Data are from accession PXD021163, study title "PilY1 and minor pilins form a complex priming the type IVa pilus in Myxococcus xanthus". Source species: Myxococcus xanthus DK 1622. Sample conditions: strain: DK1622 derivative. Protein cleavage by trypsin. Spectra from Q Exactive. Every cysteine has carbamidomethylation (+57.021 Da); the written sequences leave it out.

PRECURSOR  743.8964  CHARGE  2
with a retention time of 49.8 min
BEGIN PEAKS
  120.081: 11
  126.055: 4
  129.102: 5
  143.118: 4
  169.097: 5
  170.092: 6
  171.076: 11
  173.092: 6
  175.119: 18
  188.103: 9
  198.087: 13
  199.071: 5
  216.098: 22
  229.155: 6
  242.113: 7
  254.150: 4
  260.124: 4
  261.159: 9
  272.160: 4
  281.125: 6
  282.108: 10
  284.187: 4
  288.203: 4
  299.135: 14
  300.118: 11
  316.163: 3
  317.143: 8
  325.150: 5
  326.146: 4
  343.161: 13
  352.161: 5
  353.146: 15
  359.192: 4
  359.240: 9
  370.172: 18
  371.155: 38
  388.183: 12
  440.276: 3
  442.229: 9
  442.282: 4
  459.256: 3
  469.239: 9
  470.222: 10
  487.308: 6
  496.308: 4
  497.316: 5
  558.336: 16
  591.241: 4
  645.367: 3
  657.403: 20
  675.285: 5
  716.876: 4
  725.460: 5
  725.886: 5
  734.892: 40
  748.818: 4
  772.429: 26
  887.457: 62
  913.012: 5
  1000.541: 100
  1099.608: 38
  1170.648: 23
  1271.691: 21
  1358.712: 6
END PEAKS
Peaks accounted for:
y9+ 1000.541
y8+ 887.457
precursor-H2O++ 734.892
y10+ 1099.608
b4-NH3+ 371.155
y7+ 772.429
y11+ 1170.648
b2+ 216.098
y12+ 1271.691
y6+ 657.403
b4-H2O+ 370.172
y1+ 175.119
y5+ 558.336
b3-H2O+ 299.135
b2-H2O+ 198.087
b4+ 388.183
b3-NH3+ 300.118
b5-NH3+ 470.222
b5-H2O+ 469.239
a2+ 188.103
y3+ 359.240
b3+ 317.143
int. STA-H2O 242.113
int. TA 173.092
y13+ 1358.712
b2-NH3+ 199.071
int. STA 260.124
int. STAV 359.192
y2+ 288.203
int. TAV 272.160
int. TAV-H2O 254.150
Ranking:
1. QSTAVLDDVAQALR (0.99)
Formula: C62H107N19O23 | Mass error: -0.3 ppm | Matched intensity: 75% | Taxon: Myxococcus xanthus | Measured neutral mass: 1485.778 Da | Residues whose order the peaks leave open: A10-Q11